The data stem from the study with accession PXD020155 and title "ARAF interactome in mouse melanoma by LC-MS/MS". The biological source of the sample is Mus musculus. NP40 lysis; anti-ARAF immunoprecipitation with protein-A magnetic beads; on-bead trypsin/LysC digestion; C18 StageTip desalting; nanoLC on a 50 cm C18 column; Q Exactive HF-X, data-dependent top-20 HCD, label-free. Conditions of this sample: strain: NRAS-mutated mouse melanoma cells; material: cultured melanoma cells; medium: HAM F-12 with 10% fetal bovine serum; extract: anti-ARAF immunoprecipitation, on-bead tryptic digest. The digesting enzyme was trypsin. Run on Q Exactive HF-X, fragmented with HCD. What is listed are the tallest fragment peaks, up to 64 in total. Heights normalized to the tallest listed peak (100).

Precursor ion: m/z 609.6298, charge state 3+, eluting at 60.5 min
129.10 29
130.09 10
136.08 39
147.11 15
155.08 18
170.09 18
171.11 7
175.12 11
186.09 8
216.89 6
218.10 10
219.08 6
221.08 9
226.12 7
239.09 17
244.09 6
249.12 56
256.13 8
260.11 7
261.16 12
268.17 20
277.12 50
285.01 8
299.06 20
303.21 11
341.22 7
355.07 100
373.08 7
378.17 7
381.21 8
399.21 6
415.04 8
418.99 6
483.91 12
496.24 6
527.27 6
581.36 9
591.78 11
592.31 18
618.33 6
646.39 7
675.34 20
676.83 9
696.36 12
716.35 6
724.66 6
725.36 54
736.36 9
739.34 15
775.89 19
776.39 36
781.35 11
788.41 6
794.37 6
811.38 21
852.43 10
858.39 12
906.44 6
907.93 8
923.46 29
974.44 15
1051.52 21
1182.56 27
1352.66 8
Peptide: FETPGIMQFTNEEKR, secure
Monoisotopic mass: 1825.8669 Da; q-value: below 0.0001; Species: Mus musculus; Order not shown by the fragments: F1-E2, G5-I6, N11-E13
Fragment ions: 175.12 -> y1; 303.21 -> y2; 675.34 -> y5; 776.39 -> y6; 923.46 -> y7; 1051.52 -> y8; 1182.56 -> y9; 591.78 -> y9 2+; 1352.66 -> y11; 676.83 -> y11 2+; 725.36 -> y12 2+; 483.91 -> y12 3+; 775.89 -> y13 2+; 277.12 -> b2; 378.17 -> b3; 906.44 -> y7-NH3; 249.12 -> a2; 256.13 -> int TPG; 268.17 -> int PGI; 399.21 -> int PGIM; 527.27 -> int PGIMQ